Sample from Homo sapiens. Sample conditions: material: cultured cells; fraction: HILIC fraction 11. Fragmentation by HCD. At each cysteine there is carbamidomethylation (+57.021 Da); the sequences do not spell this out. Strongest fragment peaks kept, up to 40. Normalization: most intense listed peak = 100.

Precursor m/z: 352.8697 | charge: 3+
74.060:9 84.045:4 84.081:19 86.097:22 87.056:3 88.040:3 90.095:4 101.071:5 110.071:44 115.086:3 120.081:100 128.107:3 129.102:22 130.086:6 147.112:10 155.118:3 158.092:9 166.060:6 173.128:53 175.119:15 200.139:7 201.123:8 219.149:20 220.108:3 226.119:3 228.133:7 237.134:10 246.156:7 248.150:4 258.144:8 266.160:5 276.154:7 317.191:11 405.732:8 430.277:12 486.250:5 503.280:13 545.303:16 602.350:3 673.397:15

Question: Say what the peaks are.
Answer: 175.119 = y(1); 246.156 = y(2); 317.191 = y(3); 430.277 = y(4); 545.303 = y(5); 673.397 = y(6); 405.732 = y(7)(2+); 158.092 = y(1)-NH3; 219.149 = a(2); 237.134 = internal VH; 266.160 = internal HK; 84.081 = K-NH3 immonium; 86.097 = L/I immonium; 88.040 = D immonium; 110.071 = H immonium; 120.081 = F immonium

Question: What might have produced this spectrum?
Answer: FVHKDLAAR (99%)

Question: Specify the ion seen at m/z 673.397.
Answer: m/z 673.397 is labelled y(6), which refers to the last 6 residues (KDLAAR), charge 1+.

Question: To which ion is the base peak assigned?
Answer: The peak at m/z 120.081 is the ion F immonium, which here means the immonium ion of phenylalanine.